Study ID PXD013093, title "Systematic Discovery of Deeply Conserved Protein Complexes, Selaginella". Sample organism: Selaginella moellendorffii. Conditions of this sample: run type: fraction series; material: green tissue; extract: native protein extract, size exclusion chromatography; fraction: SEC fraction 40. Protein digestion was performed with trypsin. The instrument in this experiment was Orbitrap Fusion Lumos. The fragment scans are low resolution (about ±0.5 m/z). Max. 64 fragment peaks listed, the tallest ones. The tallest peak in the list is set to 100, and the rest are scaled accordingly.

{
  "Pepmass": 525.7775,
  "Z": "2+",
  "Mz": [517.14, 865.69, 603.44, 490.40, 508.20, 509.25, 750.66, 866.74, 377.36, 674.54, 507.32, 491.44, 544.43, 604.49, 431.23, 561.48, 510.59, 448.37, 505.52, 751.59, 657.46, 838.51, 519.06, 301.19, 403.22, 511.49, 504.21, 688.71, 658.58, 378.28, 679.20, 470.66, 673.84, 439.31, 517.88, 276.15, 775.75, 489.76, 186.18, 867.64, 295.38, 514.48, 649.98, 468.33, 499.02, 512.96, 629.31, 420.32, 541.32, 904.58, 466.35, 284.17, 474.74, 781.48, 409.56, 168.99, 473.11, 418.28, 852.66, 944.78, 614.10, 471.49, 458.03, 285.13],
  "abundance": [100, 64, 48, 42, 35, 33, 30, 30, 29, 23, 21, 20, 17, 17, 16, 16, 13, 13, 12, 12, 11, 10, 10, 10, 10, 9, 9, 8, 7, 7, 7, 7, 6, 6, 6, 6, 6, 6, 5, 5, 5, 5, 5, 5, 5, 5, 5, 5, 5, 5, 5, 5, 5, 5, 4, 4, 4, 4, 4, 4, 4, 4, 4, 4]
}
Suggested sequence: ANDFLLTEK (confident)
Modifications: none | Formula: C47H75N11O16 | Calculated mass: 1049.5393 Da
Peak identities: 517.14 (prec-18(2+)), 865.69 (y7), 603.44 (y5), 490.40 (y4), 750.66 (y6), 866.74 (y7 iso1), 377.36 (y3), 674.54 (b6), 544.43 (b5-17), 604.49 (y5 iso1), 431.23 (b4-17), 561.48 (b5), 448.37 (b4), 751.59 (y6 iso1), 657.46 (b6-17), 301.19 (b3), 378.28 (y3 iso1), 276.15 (y2), 775.75 (b7), 186.18 (b2), 420.32 (a4), 904.58 (b8), 284.17 (b3-17)